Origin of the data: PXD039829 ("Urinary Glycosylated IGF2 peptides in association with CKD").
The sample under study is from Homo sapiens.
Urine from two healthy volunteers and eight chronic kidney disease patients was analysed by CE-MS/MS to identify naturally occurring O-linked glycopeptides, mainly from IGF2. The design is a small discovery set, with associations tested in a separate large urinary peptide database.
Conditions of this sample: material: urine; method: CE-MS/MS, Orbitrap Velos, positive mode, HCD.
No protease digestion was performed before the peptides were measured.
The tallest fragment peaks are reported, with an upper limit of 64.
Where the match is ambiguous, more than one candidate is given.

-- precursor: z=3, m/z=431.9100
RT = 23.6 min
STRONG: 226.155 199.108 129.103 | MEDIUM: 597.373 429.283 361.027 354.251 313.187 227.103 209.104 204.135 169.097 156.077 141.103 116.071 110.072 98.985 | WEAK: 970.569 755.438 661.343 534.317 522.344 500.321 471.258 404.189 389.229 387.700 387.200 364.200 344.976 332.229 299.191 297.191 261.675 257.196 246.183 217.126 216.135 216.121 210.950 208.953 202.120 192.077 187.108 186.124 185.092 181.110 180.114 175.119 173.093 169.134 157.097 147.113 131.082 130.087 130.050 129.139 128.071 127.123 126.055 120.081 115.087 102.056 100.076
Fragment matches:
* 204.135 = y2 +KG
* 332.229 = y3 +K
* 429.283 = y4 +P
* 500.321 = y5 +A
* 597.373 = y6 +P
* 299.191 = y6²⁺
* 755.438 = y8 +SA
* 970.569 = y10 +SK
* 534.317 = y11²⁺ +P
* 227.103 = b2 +PE
* 186.124 = y2-H2O
* 187.108 = y2-NH3
* 199.108 = a2
* 297.191 = int. APK
* 313.187 = int. PSK
* 354.251 = int. PKK
* 471.258 = int. PSKSA
* 522.344 = int. PAPKK
* 102.056 = Imm-E
Possible sequences: {"PEPSKSAPAPKKG": "99%"}
Molecular formula: C57H96N16O18 | Error: -0.5 ppm | Cleavages seen: 8 of 12 | Residues whose order the peaks leave open: P1-E2, S4-K5, S6-A7, K12-G13